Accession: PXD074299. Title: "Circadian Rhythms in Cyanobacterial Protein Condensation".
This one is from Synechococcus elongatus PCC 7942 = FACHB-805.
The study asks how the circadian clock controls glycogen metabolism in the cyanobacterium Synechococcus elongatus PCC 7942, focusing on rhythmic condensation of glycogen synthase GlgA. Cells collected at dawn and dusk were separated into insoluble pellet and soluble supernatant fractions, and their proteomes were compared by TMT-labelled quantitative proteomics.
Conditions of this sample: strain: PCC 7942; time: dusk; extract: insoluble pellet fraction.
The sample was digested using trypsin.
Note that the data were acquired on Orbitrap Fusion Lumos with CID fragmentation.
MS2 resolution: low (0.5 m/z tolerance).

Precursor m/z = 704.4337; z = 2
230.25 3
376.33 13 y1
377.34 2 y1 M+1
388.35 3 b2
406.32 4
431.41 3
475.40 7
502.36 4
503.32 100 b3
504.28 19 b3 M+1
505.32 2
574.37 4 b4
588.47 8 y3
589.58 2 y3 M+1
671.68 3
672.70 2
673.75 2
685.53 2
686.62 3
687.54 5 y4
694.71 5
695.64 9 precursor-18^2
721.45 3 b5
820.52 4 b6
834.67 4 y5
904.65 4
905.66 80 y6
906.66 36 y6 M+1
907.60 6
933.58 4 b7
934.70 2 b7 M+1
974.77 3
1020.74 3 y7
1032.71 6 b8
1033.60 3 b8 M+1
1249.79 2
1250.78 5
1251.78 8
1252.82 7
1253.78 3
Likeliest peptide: [TMT6plex]-GTN[Deamidated]AFVLVK[TMT6plex] [very high, 99%]
Theoretical neutral mass: 1406.8539 Da
Precursor error: -0.7 ppm
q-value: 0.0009
Protein: Large ribosomal subunit protein uL10 (rplJ, Q31QK5)
Protein's organism: Synechococcus elongatus
Precursor neutral mass: 1406.853 Da
Residues the ladder does not order: G1-T2